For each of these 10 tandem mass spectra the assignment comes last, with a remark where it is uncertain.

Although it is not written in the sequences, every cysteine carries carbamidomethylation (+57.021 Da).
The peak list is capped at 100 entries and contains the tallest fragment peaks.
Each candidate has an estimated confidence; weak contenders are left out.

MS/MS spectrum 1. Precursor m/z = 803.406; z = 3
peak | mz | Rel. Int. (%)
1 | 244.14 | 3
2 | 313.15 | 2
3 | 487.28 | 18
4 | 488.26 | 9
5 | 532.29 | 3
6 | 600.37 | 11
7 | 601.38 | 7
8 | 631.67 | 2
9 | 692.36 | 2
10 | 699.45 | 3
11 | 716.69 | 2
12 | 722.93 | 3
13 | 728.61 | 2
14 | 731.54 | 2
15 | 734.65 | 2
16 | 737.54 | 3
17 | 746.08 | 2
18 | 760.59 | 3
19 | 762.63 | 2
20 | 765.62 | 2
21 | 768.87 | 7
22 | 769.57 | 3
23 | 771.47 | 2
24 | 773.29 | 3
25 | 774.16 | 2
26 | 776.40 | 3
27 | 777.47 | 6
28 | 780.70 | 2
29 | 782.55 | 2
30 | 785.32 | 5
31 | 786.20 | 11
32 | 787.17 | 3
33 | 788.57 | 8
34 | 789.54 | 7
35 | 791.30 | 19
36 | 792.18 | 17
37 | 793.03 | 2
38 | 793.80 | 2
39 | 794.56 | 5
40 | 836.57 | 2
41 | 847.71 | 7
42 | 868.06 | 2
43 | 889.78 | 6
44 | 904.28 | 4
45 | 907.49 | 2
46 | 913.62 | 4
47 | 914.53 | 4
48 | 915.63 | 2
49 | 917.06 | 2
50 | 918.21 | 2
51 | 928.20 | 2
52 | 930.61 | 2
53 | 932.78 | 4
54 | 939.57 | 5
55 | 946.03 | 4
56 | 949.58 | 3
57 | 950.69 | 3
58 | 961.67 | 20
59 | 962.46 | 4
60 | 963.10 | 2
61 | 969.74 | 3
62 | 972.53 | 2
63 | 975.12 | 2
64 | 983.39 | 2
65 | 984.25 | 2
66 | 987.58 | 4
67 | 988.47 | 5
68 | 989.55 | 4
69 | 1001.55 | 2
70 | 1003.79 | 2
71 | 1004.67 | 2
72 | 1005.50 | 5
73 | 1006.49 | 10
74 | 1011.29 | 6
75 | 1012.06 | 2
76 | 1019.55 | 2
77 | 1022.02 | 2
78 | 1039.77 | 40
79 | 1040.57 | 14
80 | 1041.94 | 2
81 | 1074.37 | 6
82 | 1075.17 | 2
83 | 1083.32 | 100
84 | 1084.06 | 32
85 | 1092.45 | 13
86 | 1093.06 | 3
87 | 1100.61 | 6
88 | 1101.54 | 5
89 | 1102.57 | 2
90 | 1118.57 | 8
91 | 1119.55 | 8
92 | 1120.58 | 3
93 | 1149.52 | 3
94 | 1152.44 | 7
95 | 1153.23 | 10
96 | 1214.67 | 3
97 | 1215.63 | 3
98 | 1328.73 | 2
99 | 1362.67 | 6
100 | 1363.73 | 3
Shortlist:
1. NESGVDLLIEYFNQLHFIEK - 99%
Modifications: none
Monoisotopic mass: 2407.2060 Da
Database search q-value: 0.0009
Neutral mass: 2407.196 Da
Residues the ladder does not order: N1-E2, G4-V5, D6-L8, I9-N13, L15-K20
Fragment annotation:
- 244.14: b2
- 487.28: b5
- 786.20: y6
- 787.17: y6 13C
- 791.30: y12^2
- 914.53: y7
- 915.63: y7 13C
- 961.67: y15^2
- 1039.77: y17^2
- 1083.32: y18^2

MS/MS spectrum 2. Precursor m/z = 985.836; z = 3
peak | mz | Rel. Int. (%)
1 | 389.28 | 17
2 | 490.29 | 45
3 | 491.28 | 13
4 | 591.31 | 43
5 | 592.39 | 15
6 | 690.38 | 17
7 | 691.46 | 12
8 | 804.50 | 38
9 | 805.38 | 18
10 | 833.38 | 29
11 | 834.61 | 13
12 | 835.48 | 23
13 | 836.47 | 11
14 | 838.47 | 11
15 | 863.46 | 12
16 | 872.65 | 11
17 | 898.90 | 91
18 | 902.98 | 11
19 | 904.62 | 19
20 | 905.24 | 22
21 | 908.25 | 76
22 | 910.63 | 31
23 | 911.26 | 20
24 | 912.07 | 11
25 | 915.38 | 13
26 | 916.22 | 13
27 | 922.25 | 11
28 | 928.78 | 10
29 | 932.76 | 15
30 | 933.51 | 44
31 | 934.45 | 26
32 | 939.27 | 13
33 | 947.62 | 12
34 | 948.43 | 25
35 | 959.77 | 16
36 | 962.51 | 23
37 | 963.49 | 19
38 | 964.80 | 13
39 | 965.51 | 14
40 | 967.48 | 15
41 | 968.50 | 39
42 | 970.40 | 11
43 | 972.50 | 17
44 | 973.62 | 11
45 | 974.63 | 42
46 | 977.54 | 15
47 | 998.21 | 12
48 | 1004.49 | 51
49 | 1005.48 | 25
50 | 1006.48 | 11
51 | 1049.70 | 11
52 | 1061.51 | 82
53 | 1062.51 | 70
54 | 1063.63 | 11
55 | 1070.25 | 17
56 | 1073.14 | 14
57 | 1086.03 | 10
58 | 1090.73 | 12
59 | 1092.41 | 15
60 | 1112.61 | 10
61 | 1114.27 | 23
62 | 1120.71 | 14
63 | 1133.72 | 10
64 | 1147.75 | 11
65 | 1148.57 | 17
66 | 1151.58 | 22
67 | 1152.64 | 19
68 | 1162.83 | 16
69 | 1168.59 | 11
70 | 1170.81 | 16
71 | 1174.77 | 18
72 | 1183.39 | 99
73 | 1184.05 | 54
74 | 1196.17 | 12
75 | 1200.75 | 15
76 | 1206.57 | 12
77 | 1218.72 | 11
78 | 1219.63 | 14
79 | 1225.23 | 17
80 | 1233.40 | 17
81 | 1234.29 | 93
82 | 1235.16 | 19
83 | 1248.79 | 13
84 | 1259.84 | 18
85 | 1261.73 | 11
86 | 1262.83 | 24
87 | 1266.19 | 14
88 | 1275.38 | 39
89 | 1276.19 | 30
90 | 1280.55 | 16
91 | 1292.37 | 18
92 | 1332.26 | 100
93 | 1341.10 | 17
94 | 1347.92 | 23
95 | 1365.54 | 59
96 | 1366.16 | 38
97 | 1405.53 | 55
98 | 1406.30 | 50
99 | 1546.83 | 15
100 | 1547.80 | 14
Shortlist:
1. LLPYQAFEVSLDGLEEFAENVTTLEK - 99%
Modifications: none
Monoisotopic mass: 2954.4801 Da
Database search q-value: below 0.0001
Neutral mass: 2954.486 Da
Residues the ladder does not order: P3-F7, D12-L14
Fragment annotation:
- 389.28: y3
- 490.29: y4
- 491.28: y4 13C
- 591.31: y5
- 592.39: y5 13C
- 690.38: y6
- 804.50: y7
- 805.38: y7 13C
- 833.38: b7
- 838.47: b15^2
- 902.98: b16^2
- 904.62: y16^2
- 933.51: y8
- 934.45: y8 13C
- 948.43: y17^2
- 962.51: b8
- 1004.49: y9
- 1005.48: y9 13C
- 1061.51: b9
- 1133.72: b20^2
- 1148.57: b10
- 1151.58: y10
- 1152.64: y10 13C
- 1183.39: b21^2
- 1261.73: b11
- 1275.38: b23-H2O^2
- 1280.55: y11
- 1341.10: b24^2
- 1365.54: y24^2
- 1405.53: b25^2
- 1546.83: b14
- 1547.80: b14 13C

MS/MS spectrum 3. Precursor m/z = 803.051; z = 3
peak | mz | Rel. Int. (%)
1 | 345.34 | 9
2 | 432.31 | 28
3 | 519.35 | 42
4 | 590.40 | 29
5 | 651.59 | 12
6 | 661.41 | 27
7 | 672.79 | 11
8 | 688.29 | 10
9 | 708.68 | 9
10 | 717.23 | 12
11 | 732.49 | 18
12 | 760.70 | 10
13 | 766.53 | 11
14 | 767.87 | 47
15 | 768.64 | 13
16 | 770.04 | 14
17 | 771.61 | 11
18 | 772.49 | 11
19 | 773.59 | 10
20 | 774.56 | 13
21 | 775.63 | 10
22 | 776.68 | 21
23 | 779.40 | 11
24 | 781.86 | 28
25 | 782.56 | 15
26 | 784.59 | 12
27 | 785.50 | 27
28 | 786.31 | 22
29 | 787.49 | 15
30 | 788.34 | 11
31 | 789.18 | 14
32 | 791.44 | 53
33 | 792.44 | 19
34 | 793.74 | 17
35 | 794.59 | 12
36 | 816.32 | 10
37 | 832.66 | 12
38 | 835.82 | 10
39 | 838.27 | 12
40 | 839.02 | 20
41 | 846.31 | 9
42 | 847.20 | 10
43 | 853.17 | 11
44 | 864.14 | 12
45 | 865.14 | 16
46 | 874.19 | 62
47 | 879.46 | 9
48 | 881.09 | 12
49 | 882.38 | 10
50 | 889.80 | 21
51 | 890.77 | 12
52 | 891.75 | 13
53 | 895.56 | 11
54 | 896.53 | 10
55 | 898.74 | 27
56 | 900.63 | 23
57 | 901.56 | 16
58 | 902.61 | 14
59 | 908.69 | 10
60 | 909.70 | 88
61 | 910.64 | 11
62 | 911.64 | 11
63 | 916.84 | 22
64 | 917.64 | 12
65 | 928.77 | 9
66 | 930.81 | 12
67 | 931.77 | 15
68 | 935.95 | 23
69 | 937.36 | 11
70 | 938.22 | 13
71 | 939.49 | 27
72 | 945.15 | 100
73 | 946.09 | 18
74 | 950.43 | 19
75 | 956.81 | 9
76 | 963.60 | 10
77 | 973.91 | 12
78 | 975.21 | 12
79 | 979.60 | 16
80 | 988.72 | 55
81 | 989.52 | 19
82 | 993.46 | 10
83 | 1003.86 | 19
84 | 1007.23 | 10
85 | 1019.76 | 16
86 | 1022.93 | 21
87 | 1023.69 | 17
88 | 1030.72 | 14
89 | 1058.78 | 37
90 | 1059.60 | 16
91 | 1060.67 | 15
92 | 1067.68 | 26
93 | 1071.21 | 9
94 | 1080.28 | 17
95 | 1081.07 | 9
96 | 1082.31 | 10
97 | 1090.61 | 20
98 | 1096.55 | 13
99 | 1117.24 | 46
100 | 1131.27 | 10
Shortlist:
1. TFGSGGVFETIAESEYAAASSAVR - 90%
Modifications: none
Monoisotopic mass: 2406.1339 Da
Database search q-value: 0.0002
Neutral mass: 2406.131 Da
Residues the ladder does not order: T1-F2, G3-E9, T10-I11, A12-E15
Fragment annotation:
- 345.34: y3
- 432.31: y4
- 519.35: y5
- 590.40: y6
- 661.41: y7
- 732.49: y8
- 874.19: b17^2
- 882.38: b9
- 895.56: y9
- 909.70: b18^2
- 945.15: b19^2
- 979.60: y19^2 or b20-H2O^2
- 988.72: b20^2
- 1058.78: b22-H2O^2
- 1067.68: b22^2
- 1080.28: y22^2
- 1096.55: b11
- 1117.24: b23^2

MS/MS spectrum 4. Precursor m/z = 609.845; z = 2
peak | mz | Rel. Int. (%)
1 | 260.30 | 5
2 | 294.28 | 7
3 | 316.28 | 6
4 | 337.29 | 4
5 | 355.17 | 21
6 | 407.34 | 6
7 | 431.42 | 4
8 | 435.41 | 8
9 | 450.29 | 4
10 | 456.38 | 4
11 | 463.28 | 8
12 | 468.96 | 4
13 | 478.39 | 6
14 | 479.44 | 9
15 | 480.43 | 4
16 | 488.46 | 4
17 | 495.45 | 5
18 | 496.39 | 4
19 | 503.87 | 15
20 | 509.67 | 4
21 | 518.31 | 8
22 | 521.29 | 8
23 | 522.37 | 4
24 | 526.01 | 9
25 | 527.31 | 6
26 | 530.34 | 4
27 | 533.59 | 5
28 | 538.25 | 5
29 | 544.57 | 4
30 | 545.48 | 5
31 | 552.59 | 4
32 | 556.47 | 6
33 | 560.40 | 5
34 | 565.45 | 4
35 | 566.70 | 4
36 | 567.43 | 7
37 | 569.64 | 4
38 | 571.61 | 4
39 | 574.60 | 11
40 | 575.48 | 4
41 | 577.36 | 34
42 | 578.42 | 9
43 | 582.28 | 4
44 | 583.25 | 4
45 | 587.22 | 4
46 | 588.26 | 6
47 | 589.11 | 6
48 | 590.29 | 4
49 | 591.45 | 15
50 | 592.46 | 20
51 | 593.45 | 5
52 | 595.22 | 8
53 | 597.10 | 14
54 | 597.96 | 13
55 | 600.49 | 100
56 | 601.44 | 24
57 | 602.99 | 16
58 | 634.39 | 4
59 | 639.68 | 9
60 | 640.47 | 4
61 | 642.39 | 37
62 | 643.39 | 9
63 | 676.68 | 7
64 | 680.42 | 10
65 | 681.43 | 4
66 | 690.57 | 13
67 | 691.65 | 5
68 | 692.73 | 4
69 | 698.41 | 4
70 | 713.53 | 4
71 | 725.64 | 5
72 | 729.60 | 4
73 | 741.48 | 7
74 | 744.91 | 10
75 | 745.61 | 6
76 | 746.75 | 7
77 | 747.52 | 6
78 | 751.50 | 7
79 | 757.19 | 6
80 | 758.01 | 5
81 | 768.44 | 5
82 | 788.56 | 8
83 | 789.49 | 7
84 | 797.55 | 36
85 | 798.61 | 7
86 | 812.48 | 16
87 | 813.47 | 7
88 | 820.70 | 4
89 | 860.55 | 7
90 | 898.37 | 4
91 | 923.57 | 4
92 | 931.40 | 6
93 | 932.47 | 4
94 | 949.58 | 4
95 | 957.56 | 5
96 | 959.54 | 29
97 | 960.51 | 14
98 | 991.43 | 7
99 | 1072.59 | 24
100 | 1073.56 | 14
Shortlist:
1. LREQDVAFLK - 99%
Modifications: none
Monoisotopic mass: 1217.6768 Da
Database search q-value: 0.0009
Neutral mass: 1217.675 Da
Residues the ladder does not order: L1-R2, E3-Q4
Fragment annotation:
- 260.30: y2
- 407.34: y3
- 478.39: y4
- 527.31: b4
- 560.40: y5-NH3
- 577.36: y5
- 578.42: y5 13C
- 600.49: parent-H2O^2
- 642.39: b5
- 643.39: b5 13C
- 741.48: b6
- 812.48: b7
- 813.47: b7 13C
- 949.58: y8
- 959.54: b8
- 960.51: b8 13C
- 1072.59: b9
- 1073.56: b9 13C

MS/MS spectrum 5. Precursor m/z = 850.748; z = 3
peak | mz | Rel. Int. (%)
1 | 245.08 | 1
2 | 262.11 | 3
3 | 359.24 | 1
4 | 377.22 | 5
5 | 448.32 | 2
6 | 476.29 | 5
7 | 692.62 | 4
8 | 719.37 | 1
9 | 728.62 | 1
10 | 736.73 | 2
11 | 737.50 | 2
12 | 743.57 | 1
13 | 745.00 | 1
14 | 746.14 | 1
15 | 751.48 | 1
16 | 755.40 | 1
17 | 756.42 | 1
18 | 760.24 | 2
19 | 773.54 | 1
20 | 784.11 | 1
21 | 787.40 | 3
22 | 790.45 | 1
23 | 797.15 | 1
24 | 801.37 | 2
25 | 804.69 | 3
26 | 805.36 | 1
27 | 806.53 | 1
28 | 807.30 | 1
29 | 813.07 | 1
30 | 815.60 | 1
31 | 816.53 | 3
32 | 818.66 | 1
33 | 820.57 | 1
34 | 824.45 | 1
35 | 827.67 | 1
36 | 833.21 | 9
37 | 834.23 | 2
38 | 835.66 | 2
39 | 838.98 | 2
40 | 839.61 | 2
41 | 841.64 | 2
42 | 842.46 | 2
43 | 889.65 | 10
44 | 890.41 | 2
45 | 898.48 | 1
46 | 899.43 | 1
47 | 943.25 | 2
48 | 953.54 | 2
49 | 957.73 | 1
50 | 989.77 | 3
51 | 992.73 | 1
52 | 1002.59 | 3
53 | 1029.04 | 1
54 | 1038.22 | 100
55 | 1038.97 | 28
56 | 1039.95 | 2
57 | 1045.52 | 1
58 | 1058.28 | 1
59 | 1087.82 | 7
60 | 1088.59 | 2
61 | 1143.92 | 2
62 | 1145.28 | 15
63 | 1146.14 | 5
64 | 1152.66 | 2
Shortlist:
1. NFDVPSLGIPSVEEFHAIYCQK - 90%
Modifications: only the fixed ones
Monoisotopic mass: 2549.2261 Da
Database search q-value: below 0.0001
Neutral mass: 2549.222 Da
Residues the ladder does not order: N1-F2, S6-L7, G8-I9, P10-F15, H16-K22
Fragment annotation:
- 262.11: b2
- 377.22: b3
- 448.32: a4
- 476.29: b4
- 692.62: y18^3
- 804.69: y13^2
- 816.53: b15^2
- 889.65: y15^2
- 989.77: y17^2
- 1038.22: y18^2
- 1087.82: y19^2
- 1145.28: y20^2

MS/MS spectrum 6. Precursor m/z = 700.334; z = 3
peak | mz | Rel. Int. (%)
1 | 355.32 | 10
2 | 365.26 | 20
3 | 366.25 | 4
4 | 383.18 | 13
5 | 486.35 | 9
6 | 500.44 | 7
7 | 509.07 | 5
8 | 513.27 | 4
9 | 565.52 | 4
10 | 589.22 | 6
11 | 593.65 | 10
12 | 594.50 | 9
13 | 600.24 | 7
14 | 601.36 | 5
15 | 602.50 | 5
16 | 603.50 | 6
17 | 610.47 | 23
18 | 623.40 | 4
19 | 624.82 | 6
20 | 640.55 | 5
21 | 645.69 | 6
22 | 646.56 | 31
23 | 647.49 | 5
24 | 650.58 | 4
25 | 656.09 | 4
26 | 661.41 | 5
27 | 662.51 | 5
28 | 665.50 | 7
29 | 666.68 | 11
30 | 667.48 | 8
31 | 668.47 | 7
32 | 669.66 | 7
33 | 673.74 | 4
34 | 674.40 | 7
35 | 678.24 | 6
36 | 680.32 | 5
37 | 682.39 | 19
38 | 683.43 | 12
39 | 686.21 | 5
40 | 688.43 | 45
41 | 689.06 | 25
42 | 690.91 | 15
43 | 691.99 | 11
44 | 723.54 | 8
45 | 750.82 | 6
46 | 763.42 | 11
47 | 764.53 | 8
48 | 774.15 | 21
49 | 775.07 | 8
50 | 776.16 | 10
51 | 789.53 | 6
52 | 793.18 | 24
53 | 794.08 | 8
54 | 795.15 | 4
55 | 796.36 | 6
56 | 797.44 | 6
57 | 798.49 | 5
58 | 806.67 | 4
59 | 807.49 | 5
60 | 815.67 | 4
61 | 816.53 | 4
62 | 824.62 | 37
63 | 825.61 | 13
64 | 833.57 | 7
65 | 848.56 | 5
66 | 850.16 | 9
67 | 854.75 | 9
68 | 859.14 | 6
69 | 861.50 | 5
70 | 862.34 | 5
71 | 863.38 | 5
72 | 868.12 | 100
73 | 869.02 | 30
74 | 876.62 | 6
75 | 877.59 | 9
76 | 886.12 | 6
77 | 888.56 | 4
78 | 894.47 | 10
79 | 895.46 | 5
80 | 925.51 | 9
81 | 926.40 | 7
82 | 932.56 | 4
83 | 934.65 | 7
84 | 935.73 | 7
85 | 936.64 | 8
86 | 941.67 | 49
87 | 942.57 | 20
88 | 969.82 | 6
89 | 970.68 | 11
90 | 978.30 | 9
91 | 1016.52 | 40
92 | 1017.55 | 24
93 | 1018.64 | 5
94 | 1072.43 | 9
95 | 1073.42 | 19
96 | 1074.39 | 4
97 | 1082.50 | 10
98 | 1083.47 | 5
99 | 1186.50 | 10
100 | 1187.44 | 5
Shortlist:
1. CGFSTTLIHGMMYNPLTR - 99%
Modifications: only the fixed ones
Monoisotopic mass: 2097.9798 Da
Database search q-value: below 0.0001
Neutral mass: 2097.980 Da
Residues the ladder does not order: C1-G2, G10-M11, P15-R18
Fragment annotation:
- 365.26: b3
- 366.25: b3 13C
- 486.35: y4
- 600.24: y5
- 610.47: y10^2
- 666.68: y11^2
- 723.54: y12^2
- 763.42: y6
- 774.15: y13^2
- 824.62: y14^2
- 868.12: y15^2
- 894.47: y7
- 895.46: y7 13C
- 941.67: y16^2
- 1082.50: y9
- 1083.47: y9 13C

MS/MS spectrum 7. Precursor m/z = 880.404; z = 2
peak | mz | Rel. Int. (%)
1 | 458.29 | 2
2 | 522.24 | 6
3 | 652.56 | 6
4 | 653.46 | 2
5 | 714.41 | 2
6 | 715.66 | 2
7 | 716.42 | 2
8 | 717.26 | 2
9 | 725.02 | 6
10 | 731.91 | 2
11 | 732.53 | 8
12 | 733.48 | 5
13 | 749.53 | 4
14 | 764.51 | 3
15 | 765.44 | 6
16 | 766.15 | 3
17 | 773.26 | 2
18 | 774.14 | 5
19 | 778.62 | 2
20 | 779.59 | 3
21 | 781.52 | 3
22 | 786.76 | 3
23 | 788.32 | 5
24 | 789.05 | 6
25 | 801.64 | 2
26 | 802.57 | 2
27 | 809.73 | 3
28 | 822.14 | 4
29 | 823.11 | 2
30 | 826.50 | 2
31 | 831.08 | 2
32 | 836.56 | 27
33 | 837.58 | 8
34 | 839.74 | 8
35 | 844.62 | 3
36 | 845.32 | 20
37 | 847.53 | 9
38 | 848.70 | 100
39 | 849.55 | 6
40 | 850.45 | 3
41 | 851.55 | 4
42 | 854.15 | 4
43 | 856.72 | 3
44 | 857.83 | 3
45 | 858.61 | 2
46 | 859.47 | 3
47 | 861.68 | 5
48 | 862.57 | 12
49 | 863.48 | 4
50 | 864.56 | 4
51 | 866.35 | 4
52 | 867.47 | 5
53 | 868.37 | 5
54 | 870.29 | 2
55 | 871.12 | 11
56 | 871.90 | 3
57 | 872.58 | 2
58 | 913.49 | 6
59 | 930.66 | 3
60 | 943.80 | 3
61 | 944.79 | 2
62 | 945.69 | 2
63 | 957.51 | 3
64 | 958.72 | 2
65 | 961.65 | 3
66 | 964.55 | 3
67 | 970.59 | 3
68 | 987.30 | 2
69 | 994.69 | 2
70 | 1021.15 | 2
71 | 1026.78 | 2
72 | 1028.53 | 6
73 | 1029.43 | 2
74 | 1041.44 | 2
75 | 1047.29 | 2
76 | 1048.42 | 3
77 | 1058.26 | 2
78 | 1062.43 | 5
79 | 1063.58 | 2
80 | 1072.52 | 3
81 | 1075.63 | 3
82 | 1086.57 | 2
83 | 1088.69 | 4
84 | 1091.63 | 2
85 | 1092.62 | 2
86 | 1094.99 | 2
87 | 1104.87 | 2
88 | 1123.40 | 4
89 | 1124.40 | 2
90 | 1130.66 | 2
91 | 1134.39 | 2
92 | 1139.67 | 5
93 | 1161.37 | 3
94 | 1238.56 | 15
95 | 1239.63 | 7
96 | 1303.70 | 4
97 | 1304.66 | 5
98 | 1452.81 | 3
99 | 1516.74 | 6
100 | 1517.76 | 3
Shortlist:
1. RVFITDDFEDM(+15.99)MPK - 45%
2. RVFITDDFEDMM(+15.99)PK - 40%
Neutral mass: 1758.793 Da
Fragment annotation for the leading candidate:
- 522.24: y4
- 714.41: b6-H2O
- 732.53: b6
- 733.48: b6 13C
- 847.53: b7
- 913.49: y7
- 1028.53: y8
- 1029.43: y8 13C
- 1238.56: b10
- 1239.63: b10 13C
- 1516.74: b12
- 1517.76: b12 13C

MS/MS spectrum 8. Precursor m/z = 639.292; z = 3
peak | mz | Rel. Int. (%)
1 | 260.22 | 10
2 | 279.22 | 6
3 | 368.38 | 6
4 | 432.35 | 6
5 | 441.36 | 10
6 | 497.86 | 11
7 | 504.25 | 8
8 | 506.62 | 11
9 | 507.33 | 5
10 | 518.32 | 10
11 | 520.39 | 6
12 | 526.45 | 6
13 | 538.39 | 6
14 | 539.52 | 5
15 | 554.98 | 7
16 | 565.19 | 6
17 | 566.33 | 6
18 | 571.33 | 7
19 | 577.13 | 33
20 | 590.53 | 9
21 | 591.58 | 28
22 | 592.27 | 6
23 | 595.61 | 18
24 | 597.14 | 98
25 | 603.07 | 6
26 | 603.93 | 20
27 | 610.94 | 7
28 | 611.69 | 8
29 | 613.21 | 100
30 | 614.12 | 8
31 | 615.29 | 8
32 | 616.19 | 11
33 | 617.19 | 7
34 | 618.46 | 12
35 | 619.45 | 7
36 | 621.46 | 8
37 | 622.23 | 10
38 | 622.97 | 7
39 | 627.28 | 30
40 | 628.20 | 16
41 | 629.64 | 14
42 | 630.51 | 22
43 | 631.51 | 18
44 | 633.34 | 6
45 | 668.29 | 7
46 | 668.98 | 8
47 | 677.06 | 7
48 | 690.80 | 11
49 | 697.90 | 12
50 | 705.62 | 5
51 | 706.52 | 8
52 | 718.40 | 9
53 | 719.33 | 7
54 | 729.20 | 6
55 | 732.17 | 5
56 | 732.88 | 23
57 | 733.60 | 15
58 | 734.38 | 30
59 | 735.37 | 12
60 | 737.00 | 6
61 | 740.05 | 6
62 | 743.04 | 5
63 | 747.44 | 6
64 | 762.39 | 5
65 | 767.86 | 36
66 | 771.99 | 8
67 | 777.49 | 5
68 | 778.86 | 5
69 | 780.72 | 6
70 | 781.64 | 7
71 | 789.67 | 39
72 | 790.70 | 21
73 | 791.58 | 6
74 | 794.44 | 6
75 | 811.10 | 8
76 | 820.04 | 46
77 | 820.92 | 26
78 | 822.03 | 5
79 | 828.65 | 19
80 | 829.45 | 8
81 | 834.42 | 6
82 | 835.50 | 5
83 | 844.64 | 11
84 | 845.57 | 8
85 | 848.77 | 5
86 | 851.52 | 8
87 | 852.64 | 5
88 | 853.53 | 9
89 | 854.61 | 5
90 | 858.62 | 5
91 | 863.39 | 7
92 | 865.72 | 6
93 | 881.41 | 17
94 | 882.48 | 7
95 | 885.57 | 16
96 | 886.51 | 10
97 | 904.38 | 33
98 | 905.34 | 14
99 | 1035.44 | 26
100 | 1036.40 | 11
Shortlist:
1. IPGAYGDTEMFTEEDIK - 99%
Modifications: none
Monoisotopic mass: 1914.8557 Da
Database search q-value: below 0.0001
Neutral mass: 1914.854 Da
Residues the ladder does not order: I1-P2, G3-A4, Y5-D7, T12-E13, E14-D15
Fragment annotation:
- 260.22: y2
- 441.36: y7^2
- 504.25: y4
- 506.62: y8^2
- 518.32: b10^2
- 571.33: y9^2
- 615.29: y5-H2O
- 622.23: y10^2
- 697.90: b13-H2O^2
- 734.38: y6
- 735.37: y6 13C
- 789.67: y13^2
- 820.04: b15-H2O^2
- 853.53: y15^2
- 863.39: y7-H2O
- 881.41: y7
- 882.48: y7 13C
- 885.57: b16^2
- 904.38: b9
- 905.34: b9 13C
- 1035.44: b10
- 1036.40: b10 13C

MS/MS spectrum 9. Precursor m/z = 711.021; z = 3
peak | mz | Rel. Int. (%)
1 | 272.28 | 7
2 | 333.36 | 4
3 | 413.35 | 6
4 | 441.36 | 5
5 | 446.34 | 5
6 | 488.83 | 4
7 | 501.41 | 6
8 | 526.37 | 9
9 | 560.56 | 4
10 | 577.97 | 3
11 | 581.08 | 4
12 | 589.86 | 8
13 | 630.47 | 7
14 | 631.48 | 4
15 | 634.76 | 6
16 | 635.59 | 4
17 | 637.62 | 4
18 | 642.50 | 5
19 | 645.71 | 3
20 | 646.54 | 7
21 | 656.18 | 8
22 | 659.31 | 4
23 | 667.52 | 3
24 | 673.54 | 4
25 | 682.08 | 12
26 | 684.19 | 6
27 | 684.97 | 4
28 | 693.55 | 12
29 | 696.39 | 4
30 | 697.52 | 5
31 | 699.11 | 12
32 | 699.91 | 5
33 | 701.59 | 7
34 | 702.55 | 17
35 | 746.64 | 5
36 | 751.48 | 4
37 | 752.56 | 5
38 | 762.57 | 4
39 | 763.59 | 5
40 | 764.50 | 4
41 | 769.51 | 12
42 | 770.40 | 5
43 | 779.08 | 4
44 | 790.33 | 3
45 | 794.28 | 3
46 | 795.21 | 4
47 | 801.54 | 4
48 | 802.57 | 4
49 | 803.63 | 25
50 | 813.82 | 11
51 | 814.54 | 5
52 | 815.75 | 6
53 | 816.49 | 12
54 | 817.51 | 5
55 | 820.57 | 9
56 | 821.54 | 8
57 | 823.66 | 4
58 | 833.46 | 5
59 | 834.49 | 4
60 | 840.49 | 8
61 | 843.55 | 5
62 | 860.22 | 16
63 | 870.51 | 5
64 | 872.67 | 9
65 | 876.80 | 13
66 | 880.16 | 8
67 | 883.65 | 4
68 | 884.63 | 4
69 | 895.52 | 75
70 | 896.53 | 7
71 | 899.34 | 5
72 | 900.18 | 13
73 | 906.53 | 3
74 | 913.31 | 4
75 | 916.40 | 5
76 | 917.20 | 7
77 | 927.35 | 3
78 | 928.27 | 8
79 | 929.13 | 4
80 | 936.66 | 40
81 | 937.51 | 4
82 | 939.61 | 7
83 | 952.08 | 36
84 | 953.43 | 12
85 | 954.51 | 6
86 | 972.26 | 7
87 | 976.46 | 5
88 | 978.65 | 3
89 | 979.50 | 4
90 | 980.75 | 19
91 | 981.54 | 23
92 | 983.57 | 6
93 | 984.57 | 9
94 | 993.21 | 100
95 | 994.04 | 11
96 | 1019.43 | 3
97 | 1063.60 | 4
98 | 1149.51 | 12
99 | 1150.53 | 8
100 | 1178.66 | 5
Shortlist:
1. AVELINEAIDSCDAEQLLK - 99%
Modifications: only the fixed ones
Monoisotopic mass: 2130.0515 Da
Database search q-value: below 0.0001
Neutral mass: 2130.041 Da
Residues the ladder does not order: A1-L4, N6-E7
Fragment annotation:
- 413.35: b4
- 501.41: y4
- 526.37: b5
- 630.47: y5
- 631.48: y5 13C
- 682.08: y12^2
- 701.59: y6
- 769.51: b7
- 770.40: b7 13C
- 803.63: y14^2
- 816.49: y7
- 817.51: y7 13C
- 840.49: b8
- 860.22: y15^2
- 880.16: b16^2
- 936.66: b17^2
- 953.43: b9
- 954.51: b9 13C
- 976.46: y8
- 993.21: b18^2
- 1063.60: y9
- 1178.66: y10

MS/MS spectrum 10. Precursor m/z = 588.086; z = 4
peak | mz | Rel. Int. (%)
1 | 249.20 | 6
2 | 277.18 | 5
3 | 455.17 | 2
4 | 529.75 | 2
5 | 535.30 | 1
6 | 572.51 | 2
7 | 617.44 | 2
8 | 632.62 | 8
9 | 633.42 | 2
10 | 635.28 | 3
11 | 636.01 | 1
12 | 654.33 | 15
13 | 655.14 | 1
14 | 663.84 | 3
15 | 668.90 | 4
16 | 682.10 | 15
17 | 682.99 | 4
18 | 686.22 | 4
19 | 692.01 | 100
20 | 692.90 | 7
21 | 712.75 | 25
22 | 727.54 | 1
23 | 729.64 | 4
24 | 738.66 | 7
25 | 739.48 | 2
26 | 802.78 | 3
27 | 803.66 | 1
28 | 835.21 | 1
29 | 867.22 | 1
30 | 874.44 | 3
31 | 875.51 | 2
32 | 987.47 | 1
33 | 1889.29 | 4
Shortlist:
1. YLLGGIEQLVGNVHKEELLPK - 99%
Modifications: none
Monoisotopic mass: 2348.3104 Da
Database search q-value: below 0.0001
Neutral mass: 2348.315 Da
Residues the ladder does not order: Y1-L2, G5-I6, E7-Q8, G11-K21
Fragment annotation:
- 249.20: a2
- 277.18: b2
- 617.44: b6
- 632.62: y11^2
- 635.28: y17^3
- 654.33: y18^3
- 682.10: y12^2
- 692.01: y19^3
- 874.44: b8
- 875.51: b8 13C
- 987.47: b9

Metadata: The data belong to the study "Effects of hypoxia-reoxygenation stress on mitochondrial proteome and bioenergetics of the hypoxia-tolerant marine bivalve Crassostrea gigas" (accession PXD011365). Sample origin: Magallana gigas. Proteolysis was carried out with trypsin. MS2 resolution: low (0.5 m/z tolerance).